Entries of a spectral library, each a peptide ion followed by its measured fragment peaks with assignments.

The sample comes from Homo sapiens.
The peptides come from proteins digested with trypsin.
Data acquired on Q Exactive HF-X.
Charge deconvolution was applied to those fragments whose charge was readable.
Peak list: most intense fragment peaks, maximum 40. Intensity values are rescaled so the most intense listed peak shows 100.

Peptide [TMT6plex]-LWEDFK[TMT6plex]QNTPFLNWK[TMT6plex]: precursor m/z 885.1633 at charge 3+
'2653.479': 100 [p]
'2636.456': 20
'2496.352': 46
'2480.326': 11
'2311.229': 11 [y_14]
'2092.134': 26 [b_13]
'1881.083': 16 [y_11]
'1620.879': 21 [b_9]
'1592.886': 20 [a_9]
'1519.833': 27 [b_8]
'1491.843': 11 [a_8]
'1405.788': 10 [b_7]
'1345.718': 11
'1277.730': 14 [b_6]
'1232.635': 45
'1117.608': 12
'1046.572': 13 [b_13++]
'1033.604': 39 [y_6]
'933.489': 78
'822.456': 12
'805.429': 33
'789.482': 12 [y_4]
'773.404': 29 [b_4]
'676.399': 23 [y_3]
'658.374': 10 [b_3]
'593.350': 56
'562.356': 21 [y_2]
'506.318': 26
'393.233': 14
'392.181': 16
'376.276': 28 [y_1]
'343.254': 24 [b_1]
'341.145': 16
'315.259': 13 [a_1]
'300.155': 10
'230.170': 71 [tag ion]
'229.118': 20
'211.108': 15
'184.097': 19
'136.076': 16
Match confidence: 0.99

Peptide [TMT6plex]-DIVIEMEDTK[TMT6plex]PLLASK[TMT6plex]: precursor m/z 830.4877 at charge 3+
'2489.450': 100 [p]
'2471.435': 7
'2333.329': 43
'2032.173': 6 [y_14]
'1934.112': 8
'1820.025': 6 [y_12]
'1690.981': 7 [y_11]
'1632.892': 18 [b_10]
'1604.897': 12 [a_10]
'1315.871': 35 [y_8]
'1304.766': 8
'1214.823': 7 [y_7]
'1174.586': 15 [b_8]
'892.438': 5
'857.565': 37 [y_6]
'816.520': 5
'799.477': 12 [b_5]
'774.409': 11
'717.450': 10
'689.441': 10
'670.433': 11 [b_4]
'647.429': 7 [y_4]
'643.434': 8
'618.382': 12
'576.355': 17
'557.349': 25 [b_3]
'534.345': 14 [y_3]
'505.318': 7
'463.308': 10 [y_2]
'458.281': 19 [b_2]
'430.286': 8 [a_2]
'376.275': 26 [y_1]
'345.197': 23 [b_1]
'301.207': 6
'248.180': 8
'230.170': 74 [tag ion]
'175.119': 6
'136.076': 6
'120.081': 12
'110.071': 24
Match confidence: 0.99

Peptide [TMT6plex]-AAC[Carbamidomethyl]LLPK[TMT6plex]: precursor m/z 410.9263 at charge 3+
'645.360': 26 [b_4]
'617.365': 19 [a_4]
'614.372': 3
'604.386': 3
'593.397': 3
'554.350': 5
'550.340': 6
'532.276': 95 [b_3]
'531.271': 3
'504.281': 26 [a_3]
'491.303': 10
'480.313': 13
'473.329': 100 [y_2]
'472.326': 3
'463.308': 4
'441.266': 19
'389.271': 15
'376.276': 46 [y_1]
'372.245': 24 [b_2]
'343.251': 6
'330.270': 2
'330.181': 8
'315.201': 2
'302.186': 2
'301.208': 9 [b_1]
'285.156': 5
'273.213': 2 [a_1]
'266.641': 2
'248.181': 3
'237.168': 17 [y_2++]
'230.170': 32 [tag ion]
'213.246': 2
'207.113': 6
'189.102': 3
'186.087': 2
'136.076': 4
'133.043': 6 [C(cam) immonium]
'120.081': 8
'116.017': 8
'110.071': 4
Match confidence: 0.99

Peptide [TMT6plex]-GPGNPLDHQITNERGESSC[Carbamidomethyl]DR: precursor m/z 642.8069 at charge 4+
'1925.997': 30
'1803.762': 8 [y_15]
'1767.867': 24
'1688.739': 20 [y_14]
'1581.807': 14
'1551.683': 17 [y_13]
'1534.654': 7 [y_13-NH3]
'1423.622': 21 [y_12]
'1409.759': 10
'1310.537': 8 [y_11]
'1284.687': 28
'1237.672': 6
'1150.641': 8
'966.404': 7 [y_8]
'880.473': 15 [b_7]
'810.304': 11 [y_7]
'624.240': 8 [y_5]
'607.341': 5
'555.309': 100 [b_4]
'527.314': 13 [a_4]
'517.246': 8
'510.288': 6
'441.266': 17 [b_3]
'376.275': 9
'345.197': 30
'326.171': 8 [internal-PLD]
'287.191': 12 [b_1]
'273.212': 7
'266.125': 8 [internal-HQ]
'253.094': 18 [internal-DH]
'248.181': 11
'230.170': 43 [tag ion]
'225.098': 7 [internal-DH-CO]
'197.129': 6
'188.160': 5
'175.119': 49 [y_1]
'158.092': 11 [y_1-NH3]
'155.093': 8
'112.087': 10 [R-NH3 immonium]
'110.071': 57 [H immonium]
Match confidence: 0.99

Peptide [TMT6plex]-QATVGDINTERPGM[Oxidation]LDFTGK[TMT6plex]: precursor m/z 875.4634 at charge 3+
'2624.378': 32 [p]
'2609.351': 5
'2560.379': 100
'2543.362': 5
'2518.338': 4
'2516.356': 3
'2490.301': 11
'2469.258': 4
'2467.249': 3
'2403.253': 42
'2387.231': 6
'2331.207': 3
'2203.151': 9 [y_19-CH4SO]
'2132.122': 3 [y_18-CH4SO]
'2031.071': 2 [y_17-CH4SO]
'1935.026': 3
'1932.004': 7 [y_16-CH4SO]
'1879.970': 9 [b_16-CH4SO]
'1823.954': 3 [y_14]
'1802.974': 7
'1759.955': 16 [y_14-CH4SO]
'1710.933': 3
'1630.894': 3
'1414.748': 6 [b_11]
'1302.737': 2 [y_10-CH4SO]
'1146.636': 9 [y_9-CH4SO]
'914.519': 2 [b_7]
'801.431': 13 [b_6]
'796.442': 3 [y_5]
'681.414': 11 [y_4]
'629.383': 3 [b_4]
'530.314': 6 [b_3]
'433.297': 5 [y_2]
'429.266': 4 [b_2]
'400.273': 2
'376.275': 4 [y_1]
'358.229': 11 [b_1]
'330.234': 4 [a_1]
'230.170': 20 [tag ion]
'136.076': 4
Match confidence: 0.98